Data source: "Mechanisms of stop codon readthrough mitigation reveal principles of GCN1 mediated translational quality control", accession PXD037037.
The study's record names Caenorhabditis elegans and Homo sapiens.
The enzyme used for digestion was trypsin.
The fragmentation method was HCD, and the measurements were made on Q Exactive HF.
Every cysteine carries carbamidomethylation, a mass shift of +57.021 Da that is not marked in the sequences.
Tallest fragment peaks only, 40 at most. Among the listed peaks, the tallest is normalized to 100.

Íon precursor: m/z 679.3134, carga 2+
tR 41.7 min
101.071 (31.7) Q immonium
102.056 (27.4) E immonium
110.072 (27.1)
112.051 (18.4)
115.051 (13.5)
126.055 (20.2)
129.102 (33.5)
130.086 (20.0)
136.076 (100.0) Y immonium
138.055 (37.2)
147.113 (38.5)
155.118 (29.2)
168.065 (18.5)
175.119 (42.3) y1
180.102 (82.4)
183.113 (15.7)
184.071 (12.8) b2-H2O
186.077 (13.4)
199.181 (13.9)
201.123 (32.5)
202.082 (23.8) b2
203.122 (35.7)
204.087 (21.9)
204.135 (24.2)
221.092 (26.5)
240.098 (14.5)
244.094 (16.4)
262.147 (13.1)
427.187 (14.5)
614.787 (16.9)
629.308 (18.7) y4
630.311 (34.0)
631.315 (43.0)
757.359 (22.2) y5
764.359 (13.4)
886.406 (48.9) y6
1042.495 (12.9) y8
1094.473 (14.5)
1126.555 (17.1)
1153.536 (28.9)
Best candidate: SNNGVEQYQYR
Match probability: 99%
Other contenders: none
Modifications: none
Formula: C57H84N18O21
Monoisotopic mass: 1356.6058 Da
Matched intensity: 31%
Bond coverage: 6 of 10
Species: Caenorhabditis elegans
Order taken from the database: S1-N2, G4-V5, Y8-Y10